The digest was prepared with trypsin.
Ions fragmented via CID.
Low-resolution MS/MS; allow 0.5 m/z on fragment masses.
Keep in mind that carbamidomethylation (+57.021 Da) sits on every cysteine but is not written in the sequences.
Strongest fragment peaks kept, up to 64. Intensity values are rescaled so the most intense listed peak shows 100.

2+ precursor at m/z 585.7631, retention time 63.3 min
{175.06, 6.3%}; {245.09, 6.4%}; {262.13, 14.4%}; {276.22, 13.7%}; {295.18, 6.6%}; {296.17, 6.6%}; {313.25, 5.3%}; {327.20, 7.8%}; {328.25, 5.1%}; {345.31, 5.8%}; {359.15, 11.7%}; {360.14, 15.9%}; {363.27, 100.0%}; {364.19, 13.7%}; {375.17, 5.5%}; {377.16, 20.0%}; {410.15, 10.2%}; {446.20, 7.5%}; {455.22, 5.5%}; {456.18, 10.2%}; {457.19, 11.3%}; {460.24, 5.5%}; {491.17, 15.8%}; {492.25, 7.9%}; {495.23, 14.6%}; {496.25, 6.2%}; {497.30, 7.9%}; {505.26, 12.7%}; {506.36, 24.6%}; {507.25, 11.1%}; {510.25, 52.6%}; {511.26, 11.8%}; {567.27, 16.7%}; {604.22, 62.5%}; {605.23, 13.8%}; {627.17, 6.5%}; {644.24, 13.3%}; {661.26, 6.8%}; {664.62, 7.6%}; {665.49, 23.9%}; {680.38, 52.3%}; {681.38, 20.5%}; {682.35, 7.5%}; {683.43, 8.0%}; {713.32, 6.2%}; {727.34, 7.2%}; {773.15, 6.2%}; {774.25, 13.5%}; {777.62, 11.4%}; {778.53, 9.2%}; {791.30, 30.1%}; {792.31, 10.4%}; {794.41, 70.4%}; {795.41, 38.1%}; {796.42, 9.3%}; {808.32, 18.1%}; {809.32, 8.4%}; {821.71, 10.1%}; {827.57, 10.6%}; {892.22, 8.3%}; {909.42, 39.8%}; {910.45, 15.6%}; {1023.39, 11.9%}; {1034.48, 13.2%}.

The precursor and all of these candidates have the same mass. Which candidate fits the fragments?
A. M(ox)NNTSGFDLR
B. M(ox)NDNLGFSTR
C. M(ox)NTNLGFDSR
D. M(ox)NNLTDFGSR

Pick B, M(ox)NDNLGFSTR. The number of matched b and y ions is 6 for A, 16 for B, 9 for C and 7 for D.

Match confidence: firm
Peak identities: 175.06 is y1 | 276.22 is y2 | 363.27 is y3 | 510.25 is y4 | 567.27 is y5 | 680.38 is y6 | 794.41 is y7 | 909.42 is y8 | 455.22 is y8++ | 1023.39 is y9 | 262.13 is b2 | 377.16 is b3 | 491.17 is b4 | 604.22 is b5 | 661.26 is b6 | 808.32 is b7 | 345.31 is y3-H2O | 446.20 is y8-H2O++ | 245.09 is b2-NH3 | 359.15 is b3-H2O | 360.14 is b3-NH3 | 644.24 is b6-NH3 | 791.30 is b7-NH3 | 364.19 is y3 M+1 | 511.26 is y4 M+1 | 605.23 is b5 M+1 | 681.38 is y6 M+1 | 792.31 is b7-NH3 M+1 | 795.41 is y7 M+1 | 809.32 is b7 M+1 | 910.45 is y8 M+1